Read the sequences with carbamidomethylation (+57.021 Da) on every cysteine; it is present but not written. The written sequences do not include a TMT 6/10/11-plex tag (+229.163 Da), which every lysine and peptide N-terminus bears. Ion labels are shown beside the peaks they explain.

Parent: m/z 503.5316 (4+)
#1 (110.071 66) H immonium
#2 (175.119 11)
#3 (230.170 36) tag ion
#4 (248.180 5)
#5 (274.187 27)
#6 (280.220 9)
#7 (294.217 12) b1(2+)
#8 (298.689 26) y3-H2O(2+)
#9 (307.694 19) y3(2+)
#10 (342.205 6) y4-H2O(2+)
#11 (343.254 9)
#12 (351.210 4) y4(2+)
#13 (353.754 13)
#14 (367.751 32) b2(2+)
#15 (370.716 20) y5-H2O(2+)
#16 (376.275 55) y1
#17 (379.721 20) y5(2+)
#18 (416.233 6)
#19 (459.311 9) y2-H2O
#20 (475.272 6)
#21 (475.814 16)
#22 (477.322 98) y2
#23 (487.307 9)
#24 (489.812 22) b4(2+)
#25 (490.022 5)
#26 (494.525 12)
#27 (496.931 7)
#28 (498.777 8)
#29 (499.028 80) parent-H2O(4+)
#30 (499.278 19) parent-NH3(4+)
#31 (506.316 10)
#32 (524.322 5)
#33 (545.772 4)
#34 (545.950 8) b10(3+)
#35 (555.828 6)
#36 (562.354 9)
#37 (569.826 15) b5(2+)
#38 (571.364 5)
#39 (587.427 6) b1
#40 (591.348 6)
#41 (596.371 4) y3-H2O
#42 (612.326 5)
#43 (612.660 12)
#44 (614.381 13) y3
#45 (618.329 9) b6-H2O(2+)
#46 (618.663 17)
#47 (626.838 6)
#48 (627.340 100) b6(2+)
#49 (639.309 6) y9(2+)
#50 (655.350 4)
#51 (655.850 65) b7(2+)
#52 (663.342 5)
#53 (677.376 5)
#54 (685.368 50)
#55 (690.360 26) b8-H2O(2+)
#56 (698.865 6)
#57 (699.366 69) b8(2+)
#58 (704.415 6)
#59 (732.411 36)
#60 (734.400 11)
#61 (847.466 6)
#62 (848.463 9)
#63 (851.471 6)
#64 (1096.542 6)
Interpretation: KFPFCDGSHTK (prob. 99%)
Chemical formula: C83[13C]12H146N19[15N]3O23S
Precursor error: +0.4 ppm
Protein: CDGSH iron-sulfur domain-containing protein 2 (CISD1, A0ABI7Z8T9)
Residues: 175-185
Order not shown by the fragments: P3-F4

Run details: The biological source of the sample is Felis catus. Sample conditions: material: kidney cortex. Digestion of the proteins employed trypsin. Instrument: Orbitrap Fusion Lumos.